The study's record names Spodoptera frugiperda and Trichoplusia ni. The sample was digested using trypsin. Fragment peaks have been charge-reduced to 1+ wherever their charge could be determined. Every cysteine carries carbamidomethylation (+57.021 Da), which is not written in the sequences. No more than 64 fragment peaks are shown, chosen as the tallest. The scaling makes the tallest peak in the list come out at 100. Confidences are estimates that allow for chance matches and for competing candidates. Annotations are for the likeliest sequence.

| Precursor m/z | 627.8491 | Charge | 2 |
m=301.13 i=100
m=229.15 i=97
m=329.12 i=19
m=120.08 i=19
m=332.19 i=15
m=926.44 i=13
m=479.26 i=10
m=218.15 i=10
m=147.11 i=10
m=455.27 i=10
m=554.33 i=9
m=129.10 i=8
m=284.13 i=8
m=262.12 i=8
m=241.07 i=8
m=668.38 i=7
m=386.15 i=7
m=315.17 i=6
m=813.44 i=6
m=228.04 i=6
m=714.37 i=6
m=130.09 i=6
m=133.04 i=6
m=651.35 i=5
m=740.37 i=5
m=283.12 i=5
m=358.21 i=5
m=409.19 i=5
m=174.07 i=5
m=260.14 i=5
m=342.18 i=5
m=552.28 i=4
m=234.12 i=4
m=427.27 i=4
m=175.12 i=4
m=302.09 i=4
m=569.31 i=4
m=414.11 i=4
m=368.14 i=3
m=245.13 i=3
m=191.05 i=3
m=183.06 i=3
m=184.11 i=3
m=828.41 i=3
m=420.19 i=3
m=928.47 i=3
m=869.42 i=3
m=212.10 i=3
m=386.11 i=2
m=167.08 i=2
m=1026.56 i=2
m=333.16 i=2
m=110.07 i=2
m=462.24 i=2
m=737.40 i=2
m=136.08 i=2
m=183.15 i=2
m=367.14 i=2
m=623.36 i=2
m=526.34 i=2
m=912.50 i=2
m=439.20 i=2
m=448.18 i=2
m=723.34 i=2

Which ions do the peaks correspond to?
{"229.15": "y2 +PL", "212.10": "b2 +NP", "569.31": "b5 +PFL", "668.38": "b6 +V", "828.41": "b7 +C", "1026.56": "b9 +VV", "439.20": "b4-NH3", "552.28": "b5-NH3", "651.35": "b6-NH3", "184.11": "a2", "342.18": "internal PPF", "358.21": "internal PFL", "455.27": "internal PPFL", "554.33": "internal PPFLV", "714.37": "internal PPFLVC", "120.08": "Imm-F", "133.04": "Imm-C(cam)"}

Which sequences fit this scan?
NPPFLVCVVPL
Probability: 0.99

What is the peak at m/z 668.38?
The signal at m/z 668.38 corresponds to b6, namely the first 6 residues (NPPFLV), charge 1+.